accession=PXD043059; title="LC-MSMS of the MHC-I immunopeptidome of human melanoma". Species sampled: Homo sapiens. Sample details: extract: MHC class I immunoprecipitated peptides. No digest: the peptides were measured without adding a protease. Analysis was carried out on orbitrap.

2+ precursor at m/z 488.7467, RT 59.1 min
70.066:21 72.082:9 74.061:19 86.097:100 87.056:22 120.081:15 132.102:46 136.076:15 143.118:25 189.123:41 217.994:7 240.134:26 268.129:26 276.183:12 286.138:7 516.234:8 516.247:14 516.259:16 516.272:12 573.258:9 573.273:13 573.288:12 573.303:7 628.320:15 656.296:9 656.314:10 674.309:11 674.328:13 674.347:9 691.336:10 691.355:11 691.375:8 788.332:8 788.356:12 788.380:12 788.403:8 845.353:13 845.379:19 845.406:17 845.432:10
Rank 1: RFPDGTNGL [almost certain]
Molecular formula: C42H65N13O14
Calculated monoisotopic mass: 975.4774 Da
Mass error: +1.5 ppm
Intensity explained: 55%
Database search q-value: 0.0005
Protein's organism: Homo sapiens
Peak assignments: y(1) at 132.102, y(2) at 189.123, b(4) at 516.259, b(5) at 573.273, b(6) at 674.328, b(7) at 788.380, b(8) at 845.379, y(3)-NH3 at 286.138, y(7)-NH3 at 656.296, b(6)-H2O at 656.314, a(2) at 276.183, P immonium at 70.066, T immonium at 74.061, L/I immonium at 86.097, N immonium at 87.056, F immonium at 120.081